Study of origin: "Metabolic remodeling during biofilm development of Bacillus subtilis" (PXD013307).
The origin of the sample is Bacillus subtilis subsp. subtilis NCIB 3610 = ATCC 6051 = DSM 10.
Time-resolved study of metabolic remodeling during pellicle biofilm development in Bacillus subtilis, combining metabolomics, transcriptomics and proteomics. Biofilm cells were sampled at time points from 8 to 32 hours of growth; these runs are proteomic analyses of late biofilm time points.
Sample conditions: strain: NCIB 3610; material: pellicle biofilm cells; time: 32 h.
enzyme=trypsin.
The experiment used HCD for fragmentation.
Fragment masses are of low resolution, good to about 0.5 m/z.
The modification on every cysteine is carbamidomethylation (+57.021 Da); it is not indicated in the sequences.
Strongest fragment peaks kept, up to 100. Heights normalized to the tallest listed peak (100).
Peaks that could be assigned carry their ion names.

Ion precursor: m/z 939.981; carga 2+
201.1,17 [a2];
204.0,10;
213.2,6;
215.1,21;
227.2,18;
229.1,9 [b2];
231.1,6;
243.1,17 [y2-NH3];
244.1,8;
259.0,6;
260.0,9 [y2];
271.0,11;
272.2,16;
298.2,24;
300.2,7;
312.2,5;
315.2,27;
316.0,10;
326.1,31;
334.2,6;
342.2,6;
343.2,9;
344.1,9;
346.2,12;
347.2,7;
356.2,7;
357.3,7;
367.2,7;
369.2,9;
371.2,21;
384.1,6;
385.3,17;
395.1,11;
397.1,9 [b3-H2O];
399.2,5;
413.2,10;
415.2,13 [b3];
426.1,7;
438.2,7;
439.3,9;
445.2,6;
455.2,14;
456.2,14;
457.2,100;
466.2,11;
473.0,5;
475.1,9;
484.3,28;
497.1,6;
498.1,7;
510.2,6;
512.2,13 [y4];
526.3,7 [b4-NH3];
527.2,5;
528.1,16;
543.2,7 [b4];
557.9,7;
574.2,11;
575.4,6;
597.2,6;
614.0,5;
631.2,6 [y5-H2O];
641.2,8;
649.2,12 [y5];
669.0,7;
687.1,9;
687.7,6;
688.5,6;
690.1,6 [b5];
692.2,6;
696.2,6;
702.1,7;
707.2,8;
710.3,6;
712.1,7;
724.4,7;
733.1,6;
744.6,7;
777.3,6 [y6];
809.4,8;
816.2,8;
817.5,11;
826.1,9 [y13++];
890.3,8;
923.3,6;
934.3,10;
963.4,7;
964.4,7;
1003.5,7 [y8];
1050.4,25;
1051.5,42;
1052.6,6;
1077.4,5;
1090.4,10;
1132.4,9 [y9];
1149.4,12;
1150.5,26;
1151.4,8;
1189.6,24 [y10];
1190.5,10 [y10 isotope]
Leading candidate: DIWQFGELLQHHDLK
Confidence: confident
Molecular formula: C87H127N23O24
Explained intensity: 17%
Source protein: Uncharacterized protein YgxA (ygxA, Q04385)
Protein's organism: Bacillus subtilis
Measured neutral mass: 1877.947 Da